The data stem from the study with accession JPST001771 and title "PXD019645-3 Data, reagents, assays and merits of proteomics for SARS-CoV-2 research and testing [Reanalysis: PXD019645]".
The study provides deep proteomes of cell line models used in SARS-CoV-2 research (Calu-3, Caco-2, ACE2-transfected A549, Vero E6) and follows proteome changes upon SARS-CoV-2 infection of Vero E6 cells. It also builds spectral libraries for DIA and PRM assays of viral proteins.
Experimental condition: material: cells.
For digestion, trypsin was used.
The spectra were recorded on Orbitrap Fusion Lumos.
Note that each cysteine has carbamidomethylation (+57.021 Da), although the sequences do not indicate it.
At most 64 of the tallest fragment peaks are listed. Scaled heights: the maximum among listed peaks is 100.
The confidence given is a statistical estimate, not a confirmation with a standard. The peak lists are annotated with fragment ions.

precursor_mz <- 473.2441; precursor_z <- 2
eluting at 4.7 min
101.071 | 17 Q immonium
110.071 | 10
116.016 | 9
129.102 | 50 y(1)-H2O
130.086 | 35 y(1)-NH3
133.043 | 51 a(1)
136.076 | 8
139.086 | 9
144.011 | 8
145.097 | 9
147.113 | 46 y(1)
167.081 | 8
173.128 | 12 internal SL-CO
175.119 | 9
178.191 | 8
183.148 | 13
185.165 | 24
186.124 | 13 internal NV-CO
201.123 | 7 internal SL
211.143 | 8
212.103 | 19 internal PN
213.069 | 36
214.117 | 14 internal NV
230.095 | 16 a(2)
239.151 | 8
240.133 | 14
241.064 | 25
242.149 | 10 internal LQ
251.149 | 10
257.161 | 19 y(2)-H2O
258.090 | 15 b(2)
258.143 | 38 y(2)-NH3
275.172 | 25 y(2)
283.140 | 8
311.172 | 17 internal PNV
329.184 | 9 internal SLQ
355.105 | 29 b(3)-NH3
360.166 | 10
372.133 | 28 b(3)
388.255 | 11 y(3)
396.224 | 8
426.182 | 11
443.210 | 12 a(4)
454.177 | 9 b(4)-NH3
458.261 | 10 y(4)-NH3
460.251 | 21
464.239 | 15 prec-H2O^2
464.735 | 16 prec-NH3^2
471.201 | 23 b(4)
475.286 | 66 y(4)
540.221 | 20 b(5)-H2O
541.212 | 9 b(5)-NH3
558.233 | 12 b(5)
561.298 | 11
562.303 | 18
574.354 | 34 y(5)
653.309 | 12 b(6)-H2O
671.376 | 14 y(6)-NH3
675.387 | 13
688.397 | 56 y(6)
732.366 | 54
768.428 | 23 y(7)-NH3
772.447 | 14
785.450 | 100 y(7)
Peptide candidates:
  CPNVSLQK: near certain, 99%
Molecular formula: C39H68N12O13S; Mass error: -1.4 ppm; Observed mass: 944.474 Da; Residues whose order the peaks leave open: none